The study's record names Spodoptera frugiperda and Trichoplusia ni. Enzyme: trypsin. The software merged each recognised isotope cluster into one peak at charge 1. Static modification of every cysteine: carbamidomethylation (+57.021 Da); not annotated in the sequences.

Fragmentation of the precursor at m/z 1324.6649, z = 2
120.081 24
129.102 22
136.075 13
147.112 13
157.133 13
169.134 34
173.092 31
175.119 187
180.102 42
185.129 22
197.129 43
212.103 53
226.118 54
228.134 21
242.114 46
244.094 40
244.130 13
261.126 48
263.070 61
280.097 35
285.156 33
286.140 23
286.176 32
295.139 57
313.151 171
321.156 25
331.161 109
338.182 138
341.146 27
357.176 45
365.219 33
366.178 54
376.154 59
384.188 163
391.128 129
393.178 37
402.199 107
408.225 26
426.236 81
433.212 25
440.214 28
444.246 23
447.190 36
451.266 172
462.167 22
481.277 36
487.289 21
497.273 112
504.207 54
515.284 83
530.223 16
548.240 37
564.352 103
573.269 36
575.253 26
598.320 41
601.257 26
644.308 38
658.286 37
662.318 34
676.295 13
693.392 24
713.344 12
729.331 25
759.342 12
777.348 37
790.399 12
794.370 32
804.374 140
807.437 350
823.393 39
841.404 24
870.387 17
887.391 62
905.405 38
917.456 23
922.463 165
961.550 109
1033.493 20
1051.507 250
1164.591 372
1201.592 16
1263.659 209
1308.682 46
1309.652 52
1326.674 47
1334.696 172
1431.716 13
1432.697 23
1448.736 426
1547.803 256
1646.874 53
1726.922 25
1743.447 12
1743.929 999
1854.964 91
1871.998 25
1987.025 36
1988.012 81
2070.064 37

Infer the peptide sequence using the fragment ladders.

The precursor is at m/z 1324.6649, its charge is 2+, and its neutral mass is 2647.315 Da.

The y ions, taken from the C-terminus, build up from water plus a proton (19.018):
y1 175.119: +156.101 = R
y2 338.182: +163.063 = Y
y3 451.266: +113.084 = L/I
y4 564.352: +113.086 = L/I
y5 693.392: +129.040 = E
y6 807.437: +114.045 = N
y7 922.463: +115.026 = D
y8 1051.507: +129.044 = E
y9 1164.591: +113.084 = L/I
y10 1263.659: +99.068 = V
y11 1334.696: +71.037 = A
y12 1448.736: +114.040 = N
y13 1547.803: +99.067 = V
y14 1646.874: +99.071 = V
y15 1743.929: +97.055 = P
y16 1871.998: +128.069 = Q
y17 1987.025: +115.027 = D
Going from the last y ion to the whole peptide (MH+): 661.30 = a stretch of undetermined residues

We read the b series from the N-terminus, starting from a proton (1.007):
b? 331.161: +330.154 = a stretch of undetermined residues
b? 402.199: +71.038 = A
b? 515.284: +113.085 = L/I
b? 662.318: +147.034 = M(+15.99)
b? 777.348: +115.030 = D
b? 905.405: +128.057 = Q

These steps get as far as [gap 330.154]ALM(ox)DQPVVNAVLEDNELLYR, leaving the gaps open. Leu and Ile weigh the same, so both are written L.

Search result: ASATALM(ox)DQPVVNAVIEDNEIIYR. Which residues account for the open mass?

- ASAT: calculated 330.154, observed 330.154
Peptide mass: 2647.316 Da (calculated).

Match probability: 99%
Peaks accounted for: immonium Y at 136.08, AL-28 internal at 157.13, PV-28 internal at 169.13, AT internal at 173.09, y(1) at 175.12, AL internal at 185.13, PV internal at 197.13, b(3)-18 at 212.10, QP internal at 226.12, DQ internal at 244.09, ATA internal at 244.13, LM(ox) internal at 261.13, M(ox)D internal at 263.07, VNA internal at 285.16, TAL internal at 286.18, b(4)-18 at 313.15, y(2)-17 at 321.16, b(4) at 331.16, y(2) at 338.18, DQP internal at 341.15, NEI internal at 357.18, LM(ox)D internal at 376.15, b(5)-18 at 384.19, M(ox)DQ internal at 391.13, b(5) at 402.20, TALM(ox) internal at 433.21, DQPV internal at 440.21, ALM(ox)D internal at 447.19, y(3) at 451.27, PVVNA internal at 481.28, a(6) at 487.29, b(6)-18 at 497.27, b(6) at 515.28, y(4) at 564.35, b(7)-64 at 598.32, b(7)-18 at 644.31, b(7) at 662.32, y(5) at 693.39, b(8)-64 at 713.34, b(8)-18 at 759.34, b(8) at 777.35, y(6) at 807.44, b(9)-64 at 841.40, b(9)-18 at 887.39, b(9) at 905.41, y(7) at 922.46, y(8)-18 at 1033.49, y(8) at 1051.51, y(9) at 1164.59, y(21)-17^2 at 1201.59, y(10) at 1263.66, y(11) at 1334.70, y(12)-17 at 1431.72, y(12) at 1448.74, y(13) at 1547.80, y(14) at 1646.87, y(15) at 1743.93, y(16)-17 at 1854.96, y(16) at 1872.00, y(17) at 1987.03, y(17) isotope at 1988.01, y(18)-64 at 2070.06